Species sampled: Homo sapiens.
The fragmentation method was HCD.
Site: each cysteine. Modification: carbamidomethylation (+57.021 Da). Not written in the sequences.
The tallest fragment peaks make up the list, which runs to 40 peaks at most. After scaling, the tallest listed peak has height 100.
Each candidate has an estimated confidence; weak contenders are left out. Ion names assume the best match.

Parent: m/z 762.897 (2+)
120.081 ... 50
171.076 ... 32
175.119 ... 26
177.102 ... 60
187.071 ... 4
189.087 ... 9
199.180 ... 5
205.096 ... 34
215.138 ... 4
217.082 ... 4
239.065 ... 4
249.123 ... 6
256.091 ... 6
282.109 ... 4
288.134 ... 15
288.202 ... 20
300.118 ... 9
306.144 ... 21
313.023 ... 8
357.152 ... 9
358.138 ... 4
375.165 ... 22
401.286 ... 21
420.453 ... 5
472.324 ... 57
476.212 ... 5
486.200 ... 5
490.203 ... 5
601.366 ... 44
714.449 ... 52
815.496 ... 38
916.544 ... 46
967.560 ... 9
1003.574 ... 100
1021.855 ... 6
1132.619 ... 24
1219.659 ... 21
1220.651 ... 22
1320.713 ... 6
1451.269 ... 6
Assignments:
| m/z | ion |
|---|---|
| 175.119 | y1 +R |
| 288.202 | y2 +L |
| 401.286 | y3 +L |
| 472.324 | y4 +A |
| 601.366 | y5 +E |
| 714.449 | y6 +L |
| 815.496 | y7 +T |
| 916.544 | y8 +T |
| 1003.574 | y9 +S |
| 1132.619 | y10 +E |
| 1219.659 | y11 +S |
| 205.096 | b2 +GF |
| 306.144 | b3 +T |
| 288.134 | b3-H2O |
| 375.165 | b4-H2O |
| 177.102 | a2 |
| 171.076 | internal TS-H2O |
| 189.087 | internal TS |
| 215.138 | internal TL |
| 217.082 | internal SE |
| 249.123 | internal FT |
| 120.081 | immonium F |
| 1220.651 | y11 isotope |
Assignment: GFTSESTTLEALLR
Certainty: very high
Monoisotopic mass: 1523.7831 Da; Cleavages seen: 12 of 13; Protein match: Zinc finger protein DPF3 (DPF3, Q92784); Species: Homo sapiens; Precursor neutral mass: 1523.779 Da; Residues the ladder does not order: G1-F2